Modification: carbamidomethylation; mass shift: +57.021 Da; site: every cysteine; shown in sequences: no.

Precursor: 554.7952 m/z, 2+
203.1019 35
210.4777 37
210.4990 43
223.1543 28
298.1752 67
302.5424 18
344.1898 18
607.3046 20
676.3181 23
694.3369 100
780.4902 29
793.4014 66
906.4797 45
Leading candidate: TTLVSGTSGTGK - fairly confident
Modified residues: none | Elemental formula: C45H81N13O19 | Monoisotopic mass: 1107.5772 Da | Mass error: -1.2 ppm | Explained intensity: 71% | Cleavages seen: 4 of 11 | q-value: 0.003 | Measured neutral mass: 1107.576 Da
Fragment annotation: [(203.10, "b2"), (298.18, "b3-H2O"), (344.19, "y4-H2O"), (607.30, "y7"), (676.32, "y8-H2O"), (694.34, "y8"), (793.40, "y9"), (906.48, "y10")]

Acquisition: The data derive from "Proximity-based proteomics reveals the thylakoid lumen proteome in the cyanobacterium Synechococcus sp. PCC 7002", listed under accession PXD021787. Organisms in this study: Synechococcus sp. and Picosynechococcus sp. PCC 7002. Experimental condition: strain: PCC 7002; material: cells; medium: A+ medium, 37 °C, continuous light; treatment: biotin-phenol 2.5 mM 30 min then H2O2 10 mM 1 min (APEX2 labelling); extract: streptavidin enrichment of biotinylated proteins, on-bead trypsin digest. The proteins had been digested by trypsin. The instrument in this experiment was Q Exactive HF-X. Fragments with a clear isotope pattern were recalculated as singly charged ions.